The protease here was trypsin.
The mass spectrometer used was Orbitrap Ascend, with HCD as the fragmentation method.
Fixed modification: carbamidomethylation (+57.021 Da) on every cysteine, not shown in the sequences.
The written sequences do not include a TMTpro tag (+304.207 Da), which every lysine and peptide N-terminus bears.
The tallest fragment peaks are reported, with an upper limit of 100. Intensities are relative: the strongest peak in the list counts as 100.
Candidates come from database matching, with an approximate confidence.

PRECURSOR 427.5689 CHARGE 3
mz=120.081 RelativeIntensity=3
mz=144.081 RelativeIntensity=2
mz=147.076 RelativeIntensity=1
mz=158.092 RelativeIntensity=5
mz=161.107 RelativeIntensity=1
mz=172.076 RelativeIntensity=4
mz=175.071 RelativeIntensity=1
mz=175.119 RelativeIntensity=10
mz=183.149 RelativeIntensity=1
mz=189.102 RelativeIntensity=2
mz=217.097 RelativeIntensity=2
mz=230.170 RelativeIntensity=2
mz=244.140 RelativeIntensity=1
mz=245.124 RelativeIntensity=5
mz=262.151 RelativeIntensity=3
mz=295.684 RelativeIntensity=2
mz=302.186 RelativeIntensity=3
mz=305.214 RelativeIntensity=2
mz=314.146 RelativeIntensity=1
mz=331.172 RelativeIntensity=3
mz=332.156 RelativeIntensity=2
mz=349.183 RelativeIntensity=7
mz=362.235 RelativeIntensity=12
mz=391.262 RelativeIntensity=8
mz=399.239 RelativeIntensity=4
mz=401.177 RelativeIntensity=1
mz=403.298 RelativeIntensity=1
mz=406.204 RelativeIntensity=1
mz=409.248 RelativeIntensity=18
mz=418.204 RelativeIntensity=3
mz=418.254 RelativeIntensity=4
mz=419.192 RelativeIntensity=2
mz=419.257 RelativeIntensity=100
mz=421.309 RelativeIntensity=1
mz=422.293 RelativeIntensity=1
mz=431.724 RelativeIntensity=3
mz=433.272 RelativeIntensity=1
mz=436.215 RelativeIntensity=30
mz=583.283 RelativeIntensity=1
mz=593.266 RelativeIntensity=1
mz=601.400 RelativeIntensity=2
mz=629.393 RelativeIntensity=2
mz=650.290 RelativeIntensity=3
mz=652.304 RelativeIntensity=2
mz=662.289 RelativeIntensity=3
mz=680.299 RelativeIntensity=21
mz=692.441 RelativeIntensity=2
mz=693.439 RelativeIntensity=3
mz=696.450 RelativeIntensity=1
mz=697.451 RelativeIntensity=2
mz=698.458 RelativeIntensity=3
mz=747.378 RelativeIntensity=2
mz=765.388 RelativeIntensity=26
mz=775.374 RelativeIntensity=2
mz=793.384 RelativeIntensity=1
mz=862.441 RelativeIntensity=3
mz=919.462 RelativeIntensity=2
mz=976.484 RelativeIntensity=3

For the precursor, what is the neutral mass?
1279.685 Da, found by subtracting 1.00728 from the m/z and multiplying the difference by 3.

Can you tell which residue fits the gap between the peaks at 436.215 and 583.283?
Difference 147.068, in line with phenylalanine (F) (residue mass 147.068).

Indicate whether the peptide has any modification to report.
Yes, the peptide has dehydration on S5.

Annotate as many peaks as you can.
imm F 120.081
int SS-CO 147.076
y1-NH3+ 158.092
int SS 175.071
y1+ 175.119
int S[-18.0106]F-CO 189.102
int S[-18.0106]F 217.097
y2-H2O+ 244.140
y2-NH3+ 245.124
y2+ 262.151
intact tag 305.214
y3-H2O+ 331.172
y3-NH3+ 332.156
y3+ 349.183
b1+ 362.235
a2+ 391.262
y4-H2O+ 418.204
y4-NH3+ 419.192
b2+ 419.257
y8++ 431.724
y4+ 436.215
y5+ 583.283
a4+ 601.400
b4+ 629.393
y6+ 652.304
y7-H2O+ 747.378
y7+ 765.388
y8+ 862.441
y9+ 919.462

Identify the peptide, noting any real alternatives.
GGPIS[-18.0106]FSSSR (high)